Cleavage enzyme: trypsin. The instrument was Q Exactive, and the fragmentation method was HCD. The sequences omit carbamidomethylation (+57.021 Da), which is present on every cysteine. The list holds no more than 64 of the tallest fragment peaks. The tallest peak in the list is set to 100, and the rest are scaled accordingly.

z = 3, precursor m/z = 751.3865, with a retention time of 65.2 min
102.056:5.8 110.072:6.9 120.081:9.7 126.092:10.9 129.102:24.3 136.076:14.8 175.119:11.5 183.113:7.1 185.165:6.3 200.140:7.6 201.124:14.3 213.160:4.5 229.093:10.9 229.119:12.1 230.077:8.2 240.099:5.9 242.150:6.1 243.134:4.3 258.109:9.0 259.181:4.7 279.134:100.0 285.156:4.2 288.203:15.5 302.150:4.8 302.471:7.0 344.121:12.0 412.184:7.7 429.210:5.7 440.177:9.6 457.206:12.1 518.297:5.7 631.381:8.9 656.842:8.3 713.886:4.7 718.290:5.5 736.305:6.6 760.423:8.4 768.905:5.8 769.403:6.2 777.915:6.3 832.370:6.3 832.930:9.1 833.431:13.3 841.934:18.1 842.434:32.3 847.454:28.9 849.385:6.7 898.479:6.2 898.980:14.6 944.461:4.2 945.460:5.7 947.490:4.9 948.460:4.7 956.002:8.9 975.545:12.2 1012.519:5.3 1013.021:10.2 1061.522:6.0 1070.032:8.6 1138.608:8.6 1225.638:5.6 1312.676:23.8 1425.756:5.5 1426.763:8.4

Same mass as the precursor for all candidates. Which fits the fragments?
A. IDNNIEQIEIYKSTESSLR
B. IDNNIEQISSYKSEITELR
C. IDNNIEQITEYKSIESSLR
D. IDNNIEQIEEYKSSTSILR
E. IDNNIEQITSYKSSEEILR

Answer: B
b and y ions matched to peaks: 11 for A, 18 for B, 11 for C, 11 for D and 12 for E.

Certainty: 99%
Peaks accounted for: y1 = 175.119, y2 = 288.203, y4 = 518.297, y5 = 631.381, y6 = 760.423, y7 = 847.454, y8 = 975.545, y9 = 1138.608, y10 = 1225.638, y11 = 1312.676, y11++ = 656.842, y12 = 1425.756, y14++ = 841.934, y15++ = 898.479, y17++ = 1012.519, y18++ = 1070.032, b2 = 229.119, b4 = 457.206, y13-NH3++ = 768.905, y14-H2O++ = 832.930, y14-NH3++ = 833.431, y18-NH3++ = 1061.522, b4-NH3 = 440.177, a2 = 201.124, a4 = 429.210, int(NN) = 229.093, int(DN) = 230.077, int(EQ-H2O) = 240.099, int(QI) = 242.150, int(IE) = 243.134, int(EQ) = 258.109, int(DNN) = 344.121, Imm-E = 102.056, Imm-Y = 136.076, y13-NH3++ isotope = 769.403, y14++ isotope = 842.434, y17++ isotope = 1013.021, y12 isotope = 1426.763